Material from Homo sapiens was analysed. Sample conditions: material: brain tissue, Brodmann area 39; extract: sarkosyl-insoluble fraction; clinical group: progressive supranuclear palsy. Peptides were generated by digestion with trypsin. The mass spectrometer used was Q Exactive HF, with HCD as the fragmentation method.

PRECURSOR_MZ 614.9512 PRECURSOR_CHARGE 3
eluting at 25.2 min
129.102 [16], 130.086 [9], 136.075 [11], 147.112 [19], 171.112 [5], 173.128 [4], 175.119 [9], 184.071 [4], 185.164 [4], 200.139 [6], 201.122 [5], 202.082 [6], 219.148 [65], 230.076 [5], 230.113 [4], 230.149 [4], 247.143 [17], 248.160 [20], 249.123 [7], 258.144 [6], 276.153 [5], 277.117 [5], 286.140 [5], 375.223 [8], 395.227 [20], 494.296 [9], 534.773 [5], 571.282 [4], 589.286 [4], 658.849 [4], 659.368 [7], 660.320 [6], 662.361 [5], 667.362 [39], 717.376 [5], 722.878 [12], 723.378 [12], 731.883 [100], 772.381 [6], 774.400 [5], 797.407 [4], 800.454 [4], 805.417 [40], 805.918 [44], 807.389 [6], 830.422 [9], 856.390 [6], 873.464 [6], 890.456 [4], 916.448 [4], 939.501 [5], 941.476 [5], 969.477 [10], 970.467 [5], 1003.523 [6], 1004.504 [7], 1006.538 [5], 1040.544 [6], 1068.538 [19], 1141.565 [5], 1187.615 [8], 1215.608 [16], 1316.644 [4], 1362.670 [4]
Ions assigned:
129.102: y1-H2O
130.086: y1-NH3
147.112: y1
202.082: a2
230.076: b2
258.144: y2-H2O
276.153: y2
375.223: y3
571.282: y10++
659.368: y6
774.400: y7
807.389: y14++
856.390: y15-NH3++
873.464: y8
1004.504: y9
1141.565: y10
Assignment: NDANC[Propionamide]IHMVDNGIVEK
Estimated probability: 90%
Modified residues: propionamide on C5
Formula: C75H123N23O27S2
Monoisotopic mass: 1841.8400 Da
Precursor error: -4.5 ppm
Intensity explained: 17%
Protein match: Rap1 GTPase-GDP dissociation stimulator 1 (RAP1GDS1, P52306)
Taxon: Homo sapiens
Stretches of unproven order: N1-D2, A3-I6, N11-I13